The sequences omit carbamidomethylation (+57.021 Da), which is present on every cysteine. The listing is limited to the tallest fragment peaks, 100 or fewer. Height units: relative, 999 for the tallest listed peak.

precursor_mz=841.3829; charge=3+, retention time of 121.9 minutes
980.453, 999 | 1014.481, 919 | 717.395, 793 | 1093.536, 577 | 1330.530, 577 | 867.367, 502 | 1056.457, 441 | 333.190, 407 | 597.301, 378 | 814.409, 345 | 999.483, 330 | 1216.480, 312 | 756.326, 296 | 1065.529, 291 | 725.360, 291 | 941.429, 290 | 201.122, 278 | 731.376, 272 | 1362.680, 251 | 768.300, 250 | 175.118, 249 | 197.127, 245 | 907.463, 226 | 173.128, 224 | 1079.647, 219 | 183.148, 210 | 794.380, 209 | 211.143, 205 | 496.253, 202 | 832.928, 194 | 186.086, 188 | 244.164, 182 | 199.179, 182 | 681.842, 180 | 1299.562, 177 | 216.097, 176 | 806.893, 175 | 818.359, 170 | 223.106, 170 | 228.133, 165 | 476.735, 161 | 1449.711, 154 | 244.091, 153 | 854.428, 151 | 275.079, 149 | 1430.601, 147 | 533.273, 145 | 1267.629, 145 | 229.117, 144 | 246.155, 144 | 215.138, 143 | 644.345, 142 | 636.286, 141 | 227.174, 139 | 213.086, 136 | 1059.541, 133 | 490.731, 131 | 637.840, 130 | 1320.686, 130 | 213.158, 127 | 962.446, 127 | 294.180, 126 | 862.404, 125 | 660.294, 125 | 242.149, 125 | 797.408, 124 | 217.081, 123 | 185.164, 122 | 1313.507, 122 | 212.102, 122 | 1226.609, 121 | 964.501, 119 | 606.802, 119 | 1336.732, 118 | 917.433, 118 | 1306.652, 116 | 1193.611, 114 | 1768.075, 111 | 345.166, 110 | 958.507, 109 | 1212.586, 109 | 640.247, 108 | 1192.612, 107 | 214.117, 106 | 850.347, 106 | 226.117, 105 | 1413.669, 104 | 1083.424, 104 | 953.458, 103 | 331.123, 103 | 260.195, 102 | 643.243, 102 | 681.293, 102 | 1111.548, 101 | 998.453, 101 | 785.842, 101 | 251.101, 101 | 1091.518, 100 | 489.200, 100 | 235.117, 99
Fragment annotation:
  333.190 y(2) +WK
  496.253 y(3) +Y
  597.301 y(4) +T
  725.360 y(5) +Q
  941.429 y(7) +SE
  1056.457 y(8) +D
  1216.480 y(9) +C
  1330.530 y(10) +N
  640.247 b(6)
  768.300 b(8) +GA
  867.367 b(9) +V
  980.453 b(10) +L
  490.731 b(10)^2
  1093.536 b(11) +L
  1192.612 b(12) +V
  1306.652 b(13) +N
  1313.507 y(10)-NH3
  962.446 b(10)-H2O
  228.133 int. GAV
  1193.611 b(12) 13C
Peptide candidates:
- WGSDGHGAVLLVNCDSEQTYWK [0.99]
Elemental formula: C111H160N30O36S
Share of listed intensity explained: 31%
Bonds covered: 13 of 21
Measured neutral mass: 2521.127 Da
Residues whose order the peaks leave open: W1-H6, G7-A8, S16-E17, W21-K22

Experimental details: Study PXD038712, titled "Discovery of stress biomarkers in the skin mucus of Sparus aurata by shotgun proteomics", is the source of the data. The analysed material came from Sparus aurata. The sample: material: skin mucus; treatment: hypoxia. enzyme=trypsin. Spectra were acquired on Q Exactive.